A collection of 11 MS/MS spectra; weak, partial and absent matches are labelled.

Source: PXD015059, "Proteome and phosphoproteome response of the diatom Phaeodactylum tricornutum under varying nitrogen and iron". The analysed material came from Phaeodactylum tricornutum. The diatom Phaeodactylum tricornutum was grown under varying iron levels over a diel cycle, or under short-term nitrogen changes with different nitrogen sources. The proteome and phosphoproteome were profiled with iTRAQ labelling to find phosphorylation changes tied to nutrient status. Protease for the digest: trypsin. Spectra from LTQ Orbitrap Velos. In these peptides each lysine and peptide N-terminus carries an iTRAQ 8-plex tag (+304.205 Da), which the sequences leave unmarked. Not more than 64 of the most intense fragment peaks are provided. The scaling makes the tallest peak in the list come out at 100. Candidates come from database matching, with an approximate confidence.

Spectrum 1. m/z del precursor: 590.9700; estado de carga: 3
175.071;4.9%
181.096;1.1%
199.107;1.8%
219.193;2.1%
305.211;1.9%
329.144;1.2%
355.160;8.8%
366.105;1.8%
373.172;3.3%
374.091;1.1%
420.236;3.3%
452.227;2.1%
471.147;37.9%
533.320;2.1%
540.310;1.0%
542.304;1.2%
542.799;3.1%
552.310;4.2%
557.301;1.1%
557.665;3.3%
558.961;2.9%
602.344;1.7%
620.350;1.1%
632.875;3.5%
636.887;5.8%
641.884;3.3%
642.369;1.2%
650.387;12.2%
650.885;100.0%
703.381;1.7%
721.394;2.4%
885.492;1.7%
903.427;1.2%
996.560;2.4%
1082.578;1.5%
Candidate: DLSTFKPTSS(ph) (prob. 45%); else DLSTFKPTS(ph)S (prob. 35%); else DLSTFKPT(ph)SS (prob. 10%)
Fragment matches, taking the likeliest candidate:
- y_2-H3PO4+, 175.071
- internal-PT-H2O, 181.096
- internal-PT, 199.107
- whole tag, 305.211
- y_4-H3PO4+, 373.172
- y_3+, 374.091
- b_1+, 420.236
- y_5++, 452.227
- y_4+, 471.147
- b_2+, 533.320
- b_3-H2O+, 602.344
- b_3+, 620.350
- b_6-H2O++, 641.884
- b_6-NH3++, 642.369
- b_6++, 650.885
- b_4-H2O+, 703.381
- b_4+, 721.394
- y_5+, 903.427

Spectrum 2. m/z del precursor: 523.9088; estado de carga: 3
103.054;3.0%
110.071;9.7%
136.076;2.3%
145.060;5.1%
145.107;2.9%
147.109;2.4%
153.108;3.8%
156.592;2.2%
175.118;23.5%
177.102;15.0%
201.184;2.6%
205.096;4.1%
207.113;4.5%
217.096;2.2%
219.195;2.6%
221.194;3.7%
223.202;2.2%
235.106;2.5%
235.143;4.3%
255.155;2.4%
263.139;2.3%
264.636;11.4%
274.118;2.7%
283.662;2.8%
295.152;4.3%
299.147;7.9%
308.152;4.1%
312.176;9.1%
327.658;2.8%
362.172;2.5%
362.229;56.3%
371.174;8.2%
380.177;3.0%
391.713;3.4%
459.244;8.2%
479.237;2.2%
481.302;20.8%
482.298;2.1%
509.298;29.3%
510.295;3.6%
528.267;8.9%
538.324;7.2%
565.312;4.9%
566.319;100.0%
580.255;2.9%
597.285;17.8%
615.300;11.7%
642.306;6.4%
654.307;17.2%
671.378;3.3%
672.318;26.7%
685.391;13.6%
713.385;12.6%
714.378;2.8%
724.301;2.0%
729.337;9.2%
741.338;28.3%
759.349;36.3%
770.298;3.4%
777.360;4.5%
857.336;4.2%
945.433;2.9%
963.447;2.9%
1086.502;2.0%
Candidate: GFGFSGSS(ph)FHR (prob. 98%)
Mods: phosphorylation on S8
Calculated monoisotopic mass: 1568.7080 Da
Backbone bonds with an ion: 8 of 10
Residues the ladder does not order: G6-S8
Fragment matches:
- H immonium, 110.071
- internal-SG, 145.060
- y_2++, 156.592
- y_1+, 175.118
- internal-FG-CO, 177.102
- internal-FG, 205.096
- internal-FS-CO, 207.113
- internal-FS-H2O, 217.096
- internal-FS, 235.106
- y_4-H3PO4++, 264.636
- y_2-NH3+, 295.152
- y_5-H3PO4++, 308.152
- y_2+, 312.176
- b_1+, 362.229
- y_7-H3PO4++, 380.177
- y_3+, 459.244
- a_2+, 481.302
- b_2+, 509.298
- y_4-H3PO4+, 528.267
- a_3+, 538.324
- b_3+, 566.319
- y_5-H3PO4+, 615.300
- y_6-H3PO4+, 672.318
- a_4+, 685.391
- b_4+, 713.385
- y_7-H3PO4+, 759.349
- y_6+, 770.298
- y_7+, 857.336
- y_9-H3PO4+, 963.447

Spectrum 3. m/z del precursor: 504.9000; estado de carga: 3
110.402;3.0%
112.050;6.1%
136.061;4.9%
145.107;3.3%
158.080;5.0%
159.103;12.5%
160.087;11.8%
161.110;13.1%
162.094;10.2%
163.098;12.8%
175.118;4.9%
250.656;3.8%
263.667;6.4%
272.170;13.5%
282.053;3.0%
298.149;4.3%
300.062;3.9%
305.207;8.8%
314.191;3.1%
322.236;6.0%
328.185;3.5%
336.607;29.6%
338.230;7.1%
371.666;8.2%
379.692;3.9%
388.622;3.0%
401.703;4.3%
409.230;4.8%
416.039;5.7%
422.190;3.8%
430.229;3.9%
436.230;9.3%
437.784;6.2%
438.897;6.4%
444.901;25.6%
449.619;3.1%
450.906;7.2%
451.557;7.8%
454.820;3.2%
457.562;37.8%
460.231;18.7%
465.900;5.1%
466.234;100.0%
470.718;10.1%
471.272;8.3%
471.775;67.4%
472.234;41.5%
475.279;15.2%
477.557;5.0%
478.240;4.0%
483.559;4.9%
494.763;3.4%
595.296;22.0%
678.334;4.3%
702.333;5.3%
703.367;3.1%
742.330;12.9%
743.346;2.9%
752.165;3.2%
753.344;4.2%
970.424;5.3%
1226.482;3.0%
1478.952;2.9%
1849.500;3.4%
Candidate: TS(ph)PTM(ox)GEHPR (prob. 80%); else T(ph)SPTM(ox)GEHPR (prob. 15%)
Fragment matches, taking the likeliest candidate:
- y_1+, 175.118
- y_2+, 272.170
- y_5++, 298.149
- y_6++, 371.666
- y_3+, 409.230
- y_7++, 422.190
- y_8++, 470.718
- p-H3PO4+++, 472.234
- b_2-H3PO4+, 475.279
- y_5+, 595.296
- y_6+, 742.330
- b_4-H2O+, 753.344

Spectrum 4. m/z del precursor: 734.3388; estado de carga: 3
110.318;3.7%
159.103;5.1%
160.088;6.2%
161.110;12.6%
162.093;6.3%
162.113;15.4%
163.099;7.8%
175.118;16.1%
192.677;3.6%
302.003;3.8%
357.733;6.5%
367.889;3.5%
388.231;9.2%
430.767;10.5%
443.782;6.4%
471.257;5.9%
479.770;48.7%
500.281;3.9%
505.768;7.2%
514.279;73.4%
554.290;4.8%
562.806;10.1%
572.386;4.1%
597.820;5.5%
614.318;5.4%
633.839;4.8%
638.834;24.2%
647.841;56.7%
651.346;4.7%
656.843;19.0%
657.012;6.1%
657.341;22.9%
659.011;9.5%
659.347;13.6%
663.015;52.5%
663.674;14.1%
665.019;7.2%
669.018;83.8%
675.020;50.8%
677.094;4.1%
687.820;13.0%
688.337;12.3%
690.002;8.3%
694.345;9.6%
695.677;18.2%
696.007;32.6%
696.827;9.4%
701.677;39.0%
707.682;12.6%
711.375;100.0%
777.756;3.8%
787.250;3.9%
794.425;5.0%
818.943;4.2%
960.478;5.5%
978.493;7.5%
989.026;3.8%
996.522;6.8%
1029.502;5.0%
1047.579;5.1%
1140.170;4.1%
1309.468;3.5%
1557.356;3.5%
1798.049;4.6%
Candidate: RPREDS(ph)PST(ph)PPEVNR (prob. 90%); else RPREDS(ph)PS(ph)TPPEVNR (prob. 10%)
Mods: phosphorylation on S6 and phosphorylation on T9
Calculated monoisotopic mass: 2199.9982 Da
Backbone bonds with an ion: 6 of 14
Residues the ladder does not order: R1-R3, E4-D5, S6-T9, P11-E12, V13-N14
Fragment matches, taking the likeliest candidate:
- y_1+, 175.118
- b_3++, 357.733
- y_3+, 388.231
- b_5-NH3++, 471.257
- b_5++, 479.770
- b_6-H3PO4++, 514.279
- b_7-H3PO4++, 562.806
- y_5+, 614.318
- y_6-NH3+, 694.345
- b_9-H3PO4++, 696.827
- p-H3PO4+++, 701.677
- y_6+, 711.375
- y_7-H3PO4+, 794.425
- y_9-H3PO4+, 978.493

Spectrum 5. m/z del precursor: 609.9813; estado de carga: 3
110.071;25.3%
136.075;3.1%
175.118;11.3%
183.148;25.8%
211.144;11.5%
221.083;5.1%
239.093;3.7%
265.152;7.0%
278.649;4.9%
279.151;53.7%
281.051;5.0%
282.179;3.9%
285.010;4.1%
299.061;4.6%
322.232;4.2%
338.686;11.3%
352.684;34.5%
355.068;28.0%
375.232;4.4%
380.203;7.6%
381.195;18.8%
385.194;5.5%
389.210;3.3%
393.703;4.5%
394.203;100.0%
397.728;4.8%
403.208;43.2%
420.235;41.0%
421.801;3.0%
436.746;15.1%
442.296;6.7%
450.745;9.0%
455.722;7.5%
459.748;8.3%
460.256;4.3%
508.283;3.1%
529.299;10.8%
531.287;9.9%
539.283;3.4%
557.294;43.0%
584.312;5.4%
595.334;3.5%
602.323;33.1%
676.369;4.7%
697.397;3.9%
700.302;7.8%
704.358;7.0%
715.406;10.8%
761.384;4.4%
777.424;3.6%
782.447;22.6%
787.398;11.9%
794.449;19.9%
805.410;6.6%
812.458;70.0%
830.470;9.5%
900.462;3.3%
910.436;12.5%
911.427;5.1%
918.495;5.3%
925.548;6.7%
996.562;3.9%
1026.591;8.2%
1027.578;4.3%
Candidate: DHFTLPIASS(ph)TVR (prob. 70%); else DHFTLPIAS(ph)STVR (prob. 25%)
Fragment matches, taking the likeliest candidate:
- H immonium, 110.071
- y_1+, 175.118
- internal-LP-CO, 183.148
- internal-LP, 211.144
- b_2++, 279.151
- internal-PIA, 282.179
- b_3++, 352.684
- y_3+, 375.232
- b_4-H2O++, 394.203
- b_4++, 403.208
- b_1+, 420.235
- b_5-H2O++, 450.745
- y_8++, 455.722
- b_5++, 459.748
- b_6++, 508.283
- a_2+, 529.299
- y_5-H3PO4+, 531.287
- b_2-H2O+, 539.283
- b_2+, 557.294
- y_6-H3PO4+, 602.323
- a_3+, 676.369
- y_6+, 700.302
- b_3+, 704.358
- y_7-H3PO4+, 715.406
- b_4-H2O+, 787.398
- b_4+, 805.410
- y_8-H3PO4+, 812.458
- y_8+, 910.436
- b_5+, 918.495
- y_9-H3PO4+, 925.548
- y_10-H3PO4+, 1026.591

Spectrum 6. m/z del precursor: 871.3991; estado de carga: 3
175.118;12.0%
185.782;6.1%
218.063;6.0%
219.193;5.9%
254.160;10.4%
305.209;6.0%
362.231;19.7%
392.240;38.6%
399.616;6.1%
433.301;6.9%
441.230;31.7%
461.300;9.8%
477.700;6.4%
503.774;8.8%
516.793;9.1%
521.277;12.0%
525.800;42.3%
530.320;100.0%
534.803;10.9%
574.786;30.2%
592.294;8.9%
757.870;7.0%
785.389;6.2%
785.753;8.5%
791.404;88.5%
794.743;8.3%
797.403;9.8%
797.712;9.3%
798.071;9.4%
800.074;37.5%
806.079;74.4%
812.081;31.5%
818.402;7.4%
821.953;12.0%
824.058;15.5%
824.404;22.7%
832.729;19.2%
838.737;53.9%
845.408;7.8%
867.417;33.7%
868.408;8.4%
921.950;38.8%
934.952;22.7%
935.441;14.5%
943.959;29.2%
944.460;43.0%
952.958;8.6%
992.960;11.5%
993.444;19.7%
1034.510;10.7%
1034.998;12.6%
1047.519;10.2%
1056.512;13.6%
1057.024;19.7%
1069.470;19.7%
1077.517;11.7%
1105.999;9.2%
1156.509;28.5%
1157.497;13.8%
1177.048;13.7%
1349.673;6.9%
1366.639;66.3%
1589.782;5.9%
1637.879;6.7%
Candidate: GVS(ph)PRPTS(ph)PLSSDSSTASATSR (prob. 95%)
Mods: phosphorylation on S3 and phosphorylation on S8
Calculated monoisotopic mass: 2611.1835 Da
Backbone bonds with an ion: 11 of 21
Residues the ladder does not order: P4-R5, P6-S8, P9-L10, S12-D13, S14-T16, S18-S21
Fragment matches:
- y_1+, 175.118
- internal-PR, 254.160
- whole tag, 305.209
- b_1+, 362.231
- b_5-H3PO4++, 392.240
- a_2+, 433.301
- b_5++, 441.230
- b_2+, 461.300
- y_5+, 521.277
- b_3-H3PO4+, 530.320
- b_8-H3PO4++, 574.786
- y_6+, 592.294
- b_13-H3PO4++, 824.404
- p-H3PO4+++, 838.737
- y_9+, 867.417
- y_19-H3PO4++, 943.959
- y_19-H3PO4++ iso1, 944.460
- y_19++, 992.960
- y_11+, 1069.470
- y_12+, 1156.509
- y_14+, 1366.639

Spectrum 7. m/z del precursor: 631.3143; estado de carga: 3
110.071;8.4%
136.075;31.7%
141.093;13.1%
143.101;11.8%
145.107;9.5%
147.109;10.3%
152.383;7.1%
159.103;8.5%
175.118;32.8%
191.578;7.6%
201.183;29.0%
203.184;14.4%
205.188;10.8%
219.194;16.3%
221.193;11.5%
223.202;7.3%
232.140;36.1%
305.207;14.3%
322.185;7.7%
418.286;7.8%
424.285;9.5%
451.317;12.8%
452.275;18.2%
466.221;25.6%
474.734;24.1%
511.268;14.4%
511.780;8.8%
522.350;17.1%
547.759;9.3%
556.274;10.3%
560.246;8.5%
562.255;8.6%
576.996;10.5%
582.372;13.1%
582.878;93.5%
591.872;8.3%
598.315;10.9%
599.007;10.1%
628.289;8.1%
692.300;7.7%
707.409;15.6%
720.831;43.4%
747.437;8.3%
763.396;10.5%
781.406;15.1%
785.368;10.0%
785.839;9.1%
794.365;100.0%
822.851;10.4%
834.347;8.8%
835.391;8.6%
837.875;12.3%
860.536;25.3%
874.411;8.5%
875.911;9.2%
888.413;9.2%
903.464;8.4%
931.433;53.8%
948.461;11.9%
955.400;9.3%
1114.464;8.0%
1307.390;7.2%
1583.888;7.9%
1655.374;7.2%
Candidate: FGGAGSYPGGGRYEGR (prob. 90%)
Mods: only the fixed ones
Calculated monoisotopic mass: 1890.9280 Da
Backbone bonds with an ion: 6 of 15
Residues the ladder does not order: G2-A4, G5-S6, P8-E14
Fragment matches:
- Y immonium, 136.075
- y_1+, 175.118
- y_2+, 232.140
- a_1+, 424.285
- b_1+, 452.275
- y_9-NH3++, 466.221
- y_9++, 474.734
- y_10-NH3++, 547.759
- y_10++, 556.274
- y_12++, 628.289
- y_15++, 720.831
- b_6-H2O+, 763.396
- b_6+, 781.406
- y_9-NH3+, 931.433
- y_9+, 948.461

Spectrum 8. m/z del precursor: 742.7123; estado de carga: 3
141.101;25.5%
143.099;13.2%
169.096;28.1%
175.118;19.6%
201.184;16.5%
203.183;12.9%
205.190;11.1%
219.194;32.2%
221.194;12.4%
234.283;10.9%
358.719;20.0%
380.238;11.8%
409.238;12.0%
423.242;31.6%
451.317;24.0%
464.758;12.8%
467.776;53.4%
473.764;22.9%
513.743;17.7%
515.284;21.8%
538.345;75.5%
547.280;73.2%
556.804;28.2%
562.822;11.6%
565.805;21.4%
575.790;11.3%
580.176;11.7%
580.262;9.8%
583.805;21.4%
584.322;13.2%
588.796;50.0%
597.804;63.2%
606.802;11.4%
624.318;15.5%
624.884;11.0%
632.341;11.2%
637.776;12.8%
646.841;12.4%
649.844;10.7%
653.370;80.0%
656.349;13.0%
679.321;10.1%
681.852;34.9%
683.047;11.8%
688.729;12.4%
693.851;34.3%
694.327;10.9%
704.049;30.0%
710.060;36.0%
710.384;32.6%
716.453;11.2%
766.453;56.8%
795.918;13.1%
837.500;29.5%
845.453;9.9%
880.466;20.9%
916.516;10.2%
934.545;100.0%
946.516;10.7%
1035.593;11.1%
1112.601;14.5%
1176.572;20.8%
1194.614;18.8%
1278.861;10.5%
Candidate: RSVS(ph)ETM(ox)TPALDSK (prob. 90%); else RS(ph)VSETM(ox)TPALDSK (prob. 10%)
Mods: phosphorylation on S4 and oxidation on M7
Calculated monoisotopic mass: 2225.1224 Da
Backbone bonds with an ion: 7 of 13
Residues the ladder does not order: R1-M7
Fragment matches, taking the likeliest candidate:
- internal-PA-CO, 141.101
- internal-PA, 169.096
- b_4-H3PO4++, 358.719
- b_5-H3PO4++, 423.242
- y_1+, 451.317
- y_6++, 467.776
- b_6-H3PO4++, 473.764
- b_6-H2O++, 513.743
- y_2+, 538.345
- b_7-H3PO4++, 547.280
- b_8-H3PO4++, 597.804
- b_8-H2O++, 637.776
- y_3+, 653.370
- b_10-H3PO4++, 681.852
- p-H3PO4+++, 710.060
- y_4+, 766.453
- b_12-H3PO4++, 795.918
- y_5+, 837.500
- y_6+, 934.545
- b_6-H3PO4+, 946.516
- y_7+, 1035.593
- b_8-H3PO4+, 1194.614

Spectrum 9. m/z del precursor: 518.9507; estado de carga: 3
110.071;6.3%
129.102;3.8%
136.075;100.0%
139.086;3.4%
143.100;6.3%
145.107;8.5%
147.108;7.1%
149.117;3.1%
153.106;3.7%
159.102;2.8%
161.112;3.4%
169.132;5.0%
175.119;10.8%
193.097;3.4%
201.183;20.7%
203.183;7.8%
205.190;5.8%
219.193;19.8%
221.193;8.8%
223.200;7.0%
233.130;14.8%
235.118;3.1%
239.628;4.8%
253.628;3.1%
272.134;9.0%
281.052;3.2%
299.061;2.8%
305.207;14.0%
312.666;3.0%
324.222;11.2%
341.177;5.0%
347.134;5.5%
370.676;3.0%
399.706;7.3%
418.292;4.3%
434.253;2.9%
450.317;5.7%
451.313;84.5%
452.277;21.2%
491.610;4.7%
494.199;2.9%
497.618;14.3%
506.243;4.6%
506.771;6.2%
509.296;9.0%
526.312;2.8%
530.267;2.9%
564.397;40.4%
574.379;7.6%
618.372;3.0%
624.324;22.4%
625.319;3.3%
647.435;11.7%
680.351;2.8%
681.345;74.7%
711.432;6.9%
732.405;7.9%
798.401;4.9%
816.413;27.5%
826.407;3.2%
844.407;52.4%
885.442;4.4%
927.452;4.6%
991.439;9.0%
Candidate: FGDGYM(ox)IK (prob. 99%)
Mods: oxidation on M6
Calculated monoisotopic mass: 1553.8373 Da
Backbone bonds with an ion: 7 of 7
Residues the ladder does not order: none
Fragment matches:
- Y immonium, 136.075
- y_1+, 451.313
- b_1+, 452.277
- p-CH4SO+++, 497.618
- b_2+, 509.296
- y_2+, 564.397
- b_3+, 624.324
- y_3-CH4SO+, 647.435
- b_4+, 681.345
- y_3+, 711.432
- a_5+, 816.413
- b_5+, 844.407
- b_6+, 991.439

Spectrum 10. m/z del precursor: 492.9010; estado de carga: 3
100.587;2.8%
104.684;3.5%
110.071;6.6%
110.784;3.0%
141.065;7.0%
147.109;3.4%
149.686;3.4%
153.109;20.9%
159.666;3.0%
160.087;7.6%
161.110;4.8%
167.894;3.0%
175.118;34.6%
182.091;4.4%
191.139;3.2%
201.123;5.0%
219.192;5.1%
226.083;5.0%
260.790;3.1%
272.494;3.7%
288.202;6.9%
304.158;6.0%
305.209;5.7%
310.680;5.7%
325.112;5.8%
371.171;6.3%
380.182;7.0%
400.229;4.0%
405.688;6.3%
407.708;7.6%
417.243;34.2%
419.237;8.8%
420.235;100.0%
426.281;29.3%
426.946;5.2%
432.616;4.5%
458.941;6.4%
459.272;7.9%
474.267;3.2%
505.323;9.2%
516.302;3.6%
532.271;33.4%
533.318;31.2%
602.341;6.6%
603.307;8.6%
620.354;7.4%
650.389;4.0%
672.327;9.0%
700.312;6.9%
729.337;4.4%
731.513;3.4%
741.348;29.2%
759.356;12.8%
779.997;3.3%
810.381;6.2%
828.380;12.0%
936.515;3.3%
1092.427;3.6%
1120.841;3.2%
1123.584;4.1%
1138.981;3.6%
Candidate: DLSSS(ph)ADLER (prob. 90%); else DLSS(ph)SADLER (prob. 10%)
Mods: phosphorylation on S5
Calculated monoisotopic mass: 1475.6812 Da
Backbone bonds with an ion: 8 of 9
Residues the ladder does not order: S4-S5
Fragment matches, taking the likeliest candidate:
- y_1+, 175.118
- internal-LS, 201.123
- y_2+, 304.158
- whole tag, 305.209
- y_7-H3PO4++, 380.182
- y_3+, 417.243
- b_1+, 420.235
- a_2+, 505.323
- y_4+, 532.271
- b_2+, 533.318
- b_3-H2O+, 602.341
- y_5+, 603.307
- b_3+, 620.354
- y_6-H3PO4+, 672.327
- y_7-H3PO4+, 759.356

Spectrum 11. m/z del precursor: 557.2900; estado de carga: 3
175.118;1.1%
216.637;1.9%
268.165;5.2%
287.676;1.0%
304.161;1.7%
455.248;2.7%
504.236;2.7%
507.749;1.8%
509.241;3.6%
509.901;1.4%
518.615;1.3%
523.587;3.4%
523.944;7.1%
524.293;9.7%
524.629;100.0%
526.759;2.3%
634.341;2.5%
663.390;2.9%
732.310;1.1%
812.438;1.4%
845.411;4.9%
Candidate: VSTAPPS(ph)VDRTR (prob. 75%); else VSTAPPSVDRT(ph)R (prob. 15%)
Fragment matches, taking the likeliest candidate:
- y_1+, 175.118
- y_3++, 216.637
- y_8-H3PO4++, 455.248
- y_8++, 504.236
- p-H3PO4+++, 524.629
- b_4+, 663.390
- internal-PPS(ph)VDR, 732.310
- y_7-H3PO4+, 812.438